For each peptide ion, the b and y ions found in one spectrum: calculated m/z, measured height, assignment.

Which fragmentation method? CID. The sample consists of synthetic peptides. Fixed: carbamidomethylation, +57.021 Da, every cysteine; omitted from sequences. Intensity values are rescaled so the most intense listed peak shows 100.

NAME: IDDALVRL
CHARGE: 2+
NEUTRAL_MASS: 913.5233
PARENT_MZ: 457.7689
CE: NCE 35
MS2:
132.102 ... 2 = y1
229.118 ... 40 = b2
288.203 ... 38 = y2
343.713 ... 2 = y6++
344.145 ... 24 = b3
387.271 ... 84 = y3
392.222 ... 53 = b7++
401.227 ... 6 = y7++
415.182 ... 36 = b4
500.355 ... 65 = y4
528.266 ... 27 = b5
571.393 ... 26 = y5
627.335 ... 15 = b6
686.420 ... 100 = y6
783.436 ... 17 = b7
801.446 ... 28 = y7

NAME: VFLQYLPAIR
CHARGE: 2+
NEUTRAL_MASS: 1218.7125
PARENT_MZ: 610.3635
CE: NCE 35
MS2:
175.119 ... 4 = y1
247.144 ... 26 = b2
285.192 ... 52 = y5++
288.203 ... 20 = y2
359.240 ... 3 = y3
360.228 ... 19 = b3
456.293 ... 100 = y4
487.295 ... 53 = y8++
488.287 ... 52 = b4
560.829 ... 12 = y9++
569.377 ... 60 = y5
651.350 ... 26 = b5
732.440 ... 96 = y6
764.434 ... 51 = b6
860.499 ... 47 = y7
861.487 ... 23 = b7
932.524 ... 3 = b8
973.583 ... 27 = y8
1045.608 ... 9 = b9

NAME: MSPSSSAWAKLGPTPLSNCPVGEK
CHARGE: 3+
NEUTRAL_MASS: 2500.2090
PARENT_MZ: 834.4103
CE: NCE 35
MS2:
502.247 ... 8 = y9++
529.298 ... 17 = y5
550.774 ... 50 = y10++
601.298 ... 8 = y11++
648.266 ... 17 = b7
649.824 ... 25 = y12++
650.821 ... 25 = b13++
678.335 ... 50 = y13++
689.329 ... 17 = y6
701.345 ... 25 = b14++
734.877 ... 25 = y14++
749.872 ... 33 = b15++
798.924 ... 75 = y15++
803.372 ... 58 = y7
806.414 ... 58 = b16++
890.404 ... 25 = y8
905.382 ... 17 = b9
927.483 ... 83 = y17++
963.001 ... 25 = y18++
986.966 ... 17 = b19++
1003.488 ... 8 = y9
1006.517 ... 50 = y19++
1035.493 ... 17 = b20++
1050.033 ... 42 = y20++
1085.027 ... 17 = b21++
1093.549 ... 25 = y21++
1100.541 ... 50 = y10
1113.538 ... 17 = b22++
1142.076 ... 100 = y22++
1146.561 ... 17 = b11
1178.059 ... 17 = b23++
1185.592 ... 25 = y23++
1203.583 ... 17 = b12
1298.641 ... 8 = y12

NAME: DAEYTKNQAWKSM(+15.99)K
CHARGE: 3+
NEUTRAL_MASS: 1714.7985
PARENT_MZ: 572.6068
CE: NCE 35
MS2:
187.071 ... 16 = b2
294.148 ... 2 = y2
316.114 ... 17 = b3
348.181 ... 3 = y5++
381.180 ... 11 = y3
383.699 ... 3 = y6++
411.685 ... 2 = b7++
475.714 ... 5 = b8++
479.177 ... 6 = b4
504.750 ... 71 = y8++
509.275 ... 13 = y4
511.233 ... 43 = b9++
580.225 ... 3 = b5
604.273 ... 2 = b10++
619.322 ... 36 = y10++
695.354 ... 28 = y5
700.853 ... 75 = y11++
708.320 ... 7 = b6
711.836 ... 2 = b12++
765.375 ... 100 = y12++
766.392 ... 44 = y6
785.354 ... 7 = b13++
800.893 ... 3 = y13++
822.363 ... 3 = b7
894.450 ... 2 = y7
950.421 ... 3 = b8
1008.493 ... 4 = y8
1021.458 ... 6 = b9
1207.538 ... 2 = b10

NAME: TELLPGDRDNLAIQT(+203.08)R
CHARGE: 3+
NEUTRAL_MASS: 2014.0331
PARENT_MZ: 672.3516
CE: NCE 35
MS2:
231.098 ... 6 = b2
344.182 ... 14 = b3
457.266 ... 12 = b4
556.273 ... 1 = b10++
607.305 ... 3 = y3
612.815 ... 4 = b11++
648.333 ... 5 = b12++
720.389 ... 3 = y4
731.368 ... 2 = y11++
779.895 ... 100 = y12++
791.426 ... 5 = y5
836.437 ... 13 = y13++
892.979 ... 31 = y14++

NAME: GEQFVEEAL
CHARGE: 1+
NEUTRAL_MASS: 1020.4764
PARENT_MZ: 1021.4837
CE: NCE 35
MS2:
462.198 ... 2 = b4
560.293 ... 2 = y5
561.267 ... 12 = b5
690.309 ... 11 = b6
707.361 ... 3 = y6
819.352 ... 36 = b7
835.420 ... 4 = y7
890.389 ... 100 = b8

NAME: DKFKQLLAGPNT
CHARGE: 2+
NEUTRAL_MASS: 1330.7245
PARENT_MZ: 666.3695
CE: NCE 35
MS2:
234.108 ... 2 = y2
244.129 ... 5 = b2
331.161 ... 20 = y3
388.183 ... 35 = y4
391.198 ... 11 = b3
459.220 ... 25 = y5
501.293 ... 2 = b9++
519.293 ... 12 = b4
544.809 ... 2 = y10++
549.819 ... 7 = b10++
572.304 ... 31 = y6
606.840 ... 70 = b11++
608.856 ... 30 = y11++
647.351 ... 12 = b5
685.388 ... 11 = y7
760.435 ... 34 = b6
813.446 ... 14 = y8
873.519 ... 77 = b7
941.541 ... 17 = y9
944.556 ... 100 = b8
1001.578 ... 29 = b9
1088.610 ... 24 = y10
1098.631 ... 1 = b10

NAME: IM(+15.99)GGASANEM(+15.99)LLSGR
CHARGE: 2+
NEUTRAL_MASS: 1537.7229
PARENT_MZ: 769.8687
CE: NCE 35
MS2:
232.140 ... 8 = y2
261.127 ... 11 = b2
318.148 ... 3 = b3
319.172 ... 50 = y3
375.170 ... 3 = b4
432.257 ... 26 = y4
446.207 ... 12 = b5
533.239 ... 5 = b6
545.341 ... 18 = y5
604.276 ... 11 = b7
639.809 ... 12 = y13++
692.376 ... 21 = y6
713.327 ... 33 = y14++
718.319 ... 9 = b8
821.419 ... 21 = y7
847.361 ... 5 = b9
935.461 ... 55 = y8
994.397 ... 6 = b10
1006.499 ... 44 = y9
1093.531 ... 76 = y10
1107.481 ... 14 = b11
1164.568 ... 14 = y11
1220.565 ... 29 = b12
1221.589 ... 24 = y12
1278.611 ... 100 = y13
1307.597 ... 8 = b13
1364.618 ... 3 = b14

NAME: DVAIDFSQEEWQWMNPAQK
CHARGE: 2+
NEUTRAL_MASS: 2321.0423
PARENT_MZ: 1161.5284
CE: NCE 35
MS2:
346.208 ... 1 = y3
399.224 ... 4 = b4
443.261 ... 80 = y4
514.251 ... 4 = b5
557.304 ... 60 = y5
659.306 ... 2 = y10++
661.319 ... 9 = b6
688.345 ... 43 = y6
748.351 ... 6 = b7
787.856 ... 2 = y12++
831.372 ... 3 = y13++
874.424 ... 100 = y7
876.410 ... 39 = b8
904.907 ... 2 = y14++
962.420 ... 7 = y15++
1002.483 ... 45 = y8
1005.452 ... 27 = b9
1018.962 ... 7 = y16++
1054.481 ... 15 = y17++
1134.495 ... 41 = b10
1188.562 ... 34 = y9
1317.604 ... 19 = y10
1320.574 ... 32 = b11
1446.647 ... 18 = y11
1448.633 ... 49 = b12
1574.706 ... 4 = y12
1634.712 ... 17 = b13
1661.738 ... 13 = y13
1765.753 ... 15 = b14
1808.806 ... 3 = y14
1879.796 ... 18 = b15
1923.833 ... 6 = y15